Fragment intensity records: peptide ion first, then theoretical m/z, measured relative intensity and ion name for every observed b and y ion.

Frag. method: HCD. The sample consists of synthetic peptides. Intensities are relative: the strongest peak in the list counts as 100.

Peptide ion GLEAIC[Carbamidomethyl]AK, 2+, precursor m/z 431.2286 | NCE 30
147.113 6 y1+
171.113 50 b2+
218.150 15 y2+
246.136 5 y4++
281.655 1 y5++
300.155 8 b3+
371.193 3 b4+
378.181 58 y3+
491.265 31 y4+
562.302 59 y5+
691.344 100 y6+

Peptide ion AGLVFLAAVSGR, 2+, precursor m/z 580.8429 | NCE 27
175.119 2 y1+
232.140 5 y2+
242.150 38 b3+
319.172 12 y3+
337.203 1 y7++
341.218 18 b4+
418.241 12 y4+
488.287 10 b5+
489.278 32 y5+
560.315 58 y6+
601.371 10 b6+
672.408 3 b7+
673.399 49 y7+
743.445 3 b8+
820.468 100 y8+
919.536 22 y9+

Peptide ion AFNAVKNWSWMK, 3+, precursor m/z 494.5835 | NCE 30
147.113 36 y1+
219.113 30 b2+
278.153 19 y2+
333.156 13 b3+
404.193 6 b4+
464.233 19 y3+
490.245 26 y7++
539.779 23 y8++
551.265 24 y4+
575.297 37 y9++
631.356 8 b6+
632.319 100 y10++
705.853 30 y11++
737.344 15 y5+
851.387 46 y6+
979.482 46 y7+
1078.550 14 y8+

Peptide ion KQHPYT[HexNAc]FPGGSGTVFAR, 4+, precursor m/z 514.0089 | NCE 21
175.119 3 y1+
197.116 6 y3++
197.614 1 b3++
246.156 12 y2+
246.650 18 y4++
257.161 1 b2+
297.174 7 y5++
325.685 4 y6++
327.672 1 b5++
393.224 100 y3+
394.220 32 b3+
439.547 1 b10+++
474.749 40 y10++
487.565 1 b12+++
492.293 48 y4+
521.248 5 b13+++
548.283 11 y11++
593.341 13 y5+
601.796 3 b8++
630.306 5 b9++
650.362 13 y6+
654.336 2 b5+
658.817 3 b10++
702.333 3 b11++
730.844 8 b12++
737.394 3 y7+
781.368 19 b13++
781.878 19 y13++
794.416 3 y8+
830.902 4 b14++
851.437 4 y9+
904.436 4 b15++
948.490 10 y10+
1259.605 1 b9+

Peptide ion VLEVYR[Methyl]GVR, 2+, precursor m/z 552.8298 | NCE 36
175.119 100 y1+
213.160 81 b2+
274.187 3 y2+
331.209 37 y3+
332.698 5 y5++
342.202 52 b3+
382.232 85 y6++
441.271 5 b4+
446.754 17 y7++
503.296 40 y8++
664.389 5 y5+
763.457 5 y6+
774.451 3 b6+
831.472 14 b7+
892.500 12 y7+
930.541 28 b8+
1005.584 3 y8+

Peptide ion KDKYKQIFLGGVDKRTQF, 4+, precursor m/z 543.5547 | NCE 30
166.086 27 y1+
244.129 14 b2+
332.195 14 b5++
340.198 48 y5++
396.224 20 b6++
397.711 14 y6++
423.231 2 y11+++
447.246 5 y7++
452.766 25 b7++
475.756 9 y8++
498.277 16 b13+++
504.267 59 y9++
526.300 16 b8++
535.287 66 b4+
546.310 5 y14+++
551.294 11 y4+
560.809 77 y10++
582.842 11 b9++
600.665 5 y15+++
611.353 5 b10++
626.691 2 b16+++
634.343 100 y11++
639.864 20 b11++
643.363 18 y16+++
663.382 14 b5+
669.378 5 b17+++
679.389 16 y5+
681.706 45 y17+++
689.398 5 b12++
690.885 50 y12++
746.912 16 b13++
754.915 11 y13++
791.441 2 b6+
794.416 18 y6+
818.962 5 y14++
900.494 5 y15++
950.505 2 y8+
1007.527 14 y9+
1120.611 5 y10+

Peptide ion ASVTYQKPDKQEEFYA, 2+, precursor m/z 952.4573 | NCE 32
159.076 36 b2+
253.118 60 y2+
258.145 23 b3+
359.193 100 b4+
400.187 11 y3+
515.230 7 y8++
522.256 22 b5+
623.825 5 b11++
650.314 21 b6+
688.346 11 b12++
752.868 23 b13++
778.409 8 b7+
823.888 6 y13++
826.402 20 b14++
873.423 4 y14++
907.933 7 b15++
914.425 13 y7+
916.939 5 y15++
990.489 18 b9+
1029.452 4 y8+
1118.584 15 b10+
1126.505 59 y9+
1246.643 4 b11+
1254.600 32 y10+
1375.685 10 b12+
1382.659 7 y11+
1504.728 14 b13+
1545.722 11 y12+
1646.770 8 y13+
1651.796 6 b14+

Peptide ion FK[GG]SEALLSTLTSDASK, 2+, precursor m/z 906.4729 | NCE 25
390.214 46 b2+
477.246 12 b3+
507.241 5 y5+
606.288 8 b4+
608.289 17 y6+
677.325 12 b5+
721.373 9 y7+
790.409 23 b6+
822.420 14 y8+
832.939 14 y15++
903.493 34 b7+
909.452 65 y9+
990.525 9 b8+
1022.536 50 y10+
1135.620 33 y11+
1204.657 9 b10+
1206.658 30 y12+
1335.700 13 y13+
1422.732 100 y14+